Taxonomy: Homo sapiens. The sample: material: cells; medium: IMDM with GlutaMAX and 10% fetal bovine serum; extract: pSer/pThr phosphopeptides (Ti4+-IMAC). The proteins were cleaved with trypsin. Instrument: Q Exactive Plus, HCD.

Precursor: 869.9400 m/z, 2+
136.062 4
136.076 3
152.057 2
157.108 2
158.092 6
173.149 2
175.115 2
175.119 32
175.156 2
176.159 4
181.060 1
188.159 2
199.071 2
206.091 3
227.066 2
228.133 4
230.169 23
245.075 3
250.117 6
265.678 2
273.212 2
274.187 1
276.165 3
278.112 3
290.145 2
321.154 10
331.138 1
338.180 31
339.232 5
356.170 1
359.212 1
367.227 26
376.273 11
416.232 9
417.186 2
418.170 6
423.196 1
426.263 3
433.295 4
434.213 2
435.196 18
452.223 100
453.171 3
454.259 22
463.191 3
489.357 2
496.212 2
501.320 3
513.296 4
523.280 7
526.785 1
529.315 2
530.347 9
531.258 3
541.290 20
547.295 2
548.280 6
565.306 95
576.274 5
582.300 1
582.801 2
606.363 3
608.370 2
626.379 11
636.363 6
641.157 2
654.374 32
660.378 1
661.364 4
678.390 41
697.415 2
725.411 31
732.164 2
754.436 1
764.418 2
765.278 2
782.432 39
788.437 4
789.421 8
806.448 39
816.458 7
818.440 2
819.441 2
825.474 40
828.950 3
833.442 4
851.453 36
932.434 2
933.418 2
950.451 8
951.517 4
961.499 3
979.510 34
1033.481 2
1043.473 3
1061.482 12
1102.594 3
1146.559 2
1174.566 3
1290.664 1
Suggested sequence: [TMT6plex]-HSSLAGC[Trioxidation]QIINYR
Estimated confidence: high
PTMs: a TMT 6/10/11-plex tag on the N-terminus and trioxidation on C7 | Formula: C70[13C]4H120N21[15N]O24S | Precursor error: -1.0 ppm | Explained intensity: 71% | Cleavages seen: 12 of 12 | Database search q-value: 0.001 | Order not fixed by the main ion series: none
Ion assignments:
175.119	y1
338.180	y2
452.223	y3
565.306	y4
678.390	y5
806.448	y6
367.227	b1
454.259	b2
541.290	b3
654.374	b4
725.411	b5
782.432	b6
933.418	b7
1061.482	b8
1174.566	b9
157.108	y1-H2O
158.092	y1-NH3
321.154	y2-NH3
434.213	y3-H2O
435.196	y3-NH3
547.295	y4-H2O
548.280	y4-NH3
661.364	y5-NH3
789.421	y6-NH3
523.280	b3-H2O
636.363	b4-H2O
764.418	b6-H2O
1043.473	b8-H2O
339.232	a1
426.263	a2
513.296	a3
626.379	a4
697.415	a5
754.436	a6
1033.481	a8
228.133	int. IN
250.117	int. NY-CO
278.112	int. NY
136.076	imm(Y)
230.169	tag ion